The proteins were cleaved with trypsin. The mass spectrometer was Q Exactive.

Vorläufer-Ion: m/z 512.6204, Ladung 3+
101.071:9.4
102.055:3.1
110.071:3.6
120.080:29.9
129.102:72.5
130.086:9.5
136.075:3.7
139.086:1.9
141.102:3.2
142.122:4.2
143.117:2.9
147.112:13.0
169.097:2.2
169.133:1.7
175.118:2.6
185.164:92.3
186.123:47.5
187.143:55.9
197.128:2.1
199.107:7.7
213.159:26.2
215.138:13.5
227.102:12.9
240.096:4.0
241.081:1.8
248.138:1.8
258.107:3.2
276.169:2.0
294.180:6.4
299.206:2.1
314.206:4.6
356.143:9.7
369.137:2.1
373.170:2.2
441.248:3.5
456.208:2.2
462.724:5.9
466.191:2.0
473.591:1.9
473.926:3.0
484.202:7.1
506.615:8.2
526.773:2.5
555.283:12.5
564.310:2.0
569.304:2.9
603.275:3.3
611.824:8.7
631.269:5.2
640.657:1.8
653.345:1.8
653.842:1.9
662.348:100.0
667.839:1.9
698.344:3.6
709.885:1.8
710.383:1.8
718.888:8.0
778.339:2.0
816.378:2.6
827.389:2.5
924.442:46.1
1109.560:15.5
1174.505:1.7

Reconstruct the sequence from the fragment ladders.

The neutral mass calculated from the precursor m/z 512.6204 and charge 3+ is 1534.839 Da.

y series, read from the C-terminus, beginning at water plus a proton (19.018):
y1 147.112: +128.094 = K
y2 294.180: +147.068 = F
y3 441.248: +147.068 = F
y4 569.304: +128.056 = Q
y5 698.344: +129.040 = E
y6 827.389: +129.045 = E
y7 924.442: +97.053 = P
y9 1109.560: +185.118 = a gap that may be G + K (this step gives no order)
How far from the last y ion to MH+? 426.29 = an unassigned stretch

Here is the b series, read from the N-terminus and starting from a proton (1.007):
b2 213.159: +212.152 = a gap that may be L/I + V (this step gives no order)
b3 314.206: +101.047 = T

From b 314.206, y 1109.560 and the neutral mass: 113.09 = L/I

That gives {212.152}TL{185.118}PEEQFFK; these steps do not settle the rest. L stands for leucine or isoleucine, which have the same mass.

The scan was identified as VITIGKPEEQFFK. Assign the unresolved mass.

212.152 Da is VI, whose residues add up to 212.152.
185.118 Da is GK, whose residues add up to 185.116.
Whole peptide: calculated 1534.840 Da, measured 1534.839.

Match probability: 99%
Peak identities: 101.071 is immonium Q; 102.055 is immonium E; 120.080 is immonium F; 129.102 is y1-18; 130.086 is y1-17; 147.112 is y1; 185.164 is a2; 186.123 is GK internal; 187.143 is IT-28 internal; 197.128 is IT-18 internal; 199.107 is PE-28 internal; 213.159 is b2; 215.138 is IT internal; 227.102 is PE internal; 240.096 is EQ-18 internal; 258.107 is EQ internal; 276.169 is y2-18; 294.180 is y2; 299.206 is IGK internal; 314.206 is b3; 356.143 is PEE internal; 441.248 is y3; 462.724 is y7^2; 484.202 is PEEQ internal; 506.615 is precursor-18^3; 526.773 is y8^2; 555.283 is y9^2; 569.304 is y4; 611.824 is y10^2; 631.269 is PEEQF internal; 653.345 is y11-18^2; 653.842 is y11-18^2 isotope; 662.348 is y11^2; 698.344 is y5; 709.885 is y12-18^2; 710.383 is y12-17^2; 718.888 is y12^2; 778.339 is PEEQFF internal; 827.389 is y6; 924.442 is y7; 1109.560 is y9